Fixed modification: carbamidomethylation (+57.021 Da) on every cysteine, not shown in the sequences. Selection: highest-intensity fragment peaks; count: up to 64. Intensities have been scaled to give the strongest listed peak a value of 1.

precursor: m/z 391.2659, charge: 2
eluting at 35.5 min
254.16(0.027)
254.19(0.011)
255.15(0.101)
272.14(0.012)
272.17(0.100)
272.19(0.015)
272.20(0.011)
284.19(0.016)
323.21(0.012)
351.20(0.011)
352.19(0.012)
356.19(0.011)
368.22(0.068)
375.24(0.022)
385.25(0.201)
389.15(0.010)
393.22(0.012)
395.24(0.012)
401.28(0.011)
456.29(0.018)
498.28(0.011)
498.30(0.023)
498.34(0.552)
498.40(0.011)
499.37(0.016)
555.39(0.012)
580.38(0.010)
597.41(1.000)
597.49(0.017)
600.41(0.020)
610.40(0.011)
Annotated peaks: y2 +PR at 272.17 | y3 +L at 385.25 | y4 +L at 498.34 | y5 +V at 597.41 | b3 +AIV at 284.19 | y2-18 at 254.16 | y2-17 at 255.15 | y3-17 at 368.22 | y5-17 at 580.38
Rank 1: AIVLLPR
Assignment confidence: 99%
Modified residues: none | Molecular formula: C37H68N10O8 | Monoisotopic mass: 780.5222 Da | Bonds covered: 4 of 6 | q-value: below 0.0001 | Protein's organism: Caulobacter vibrioides | Neutral mass: 780.517 Da | Residues whose order the peaks leave open: A1-I2, P6-R7

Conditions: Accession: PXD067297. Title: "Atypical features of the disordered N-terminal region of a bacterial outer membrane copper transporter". Origin (species): Caulobacter vibrioides NA1000. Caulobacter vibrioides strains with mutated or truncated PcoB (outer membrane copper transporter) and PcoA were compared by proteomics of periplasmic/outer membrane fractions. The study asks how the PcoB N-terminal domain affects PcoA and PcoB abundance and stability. The digest was prepared with trypsin. Acquisition instrument: timsTOF Pro.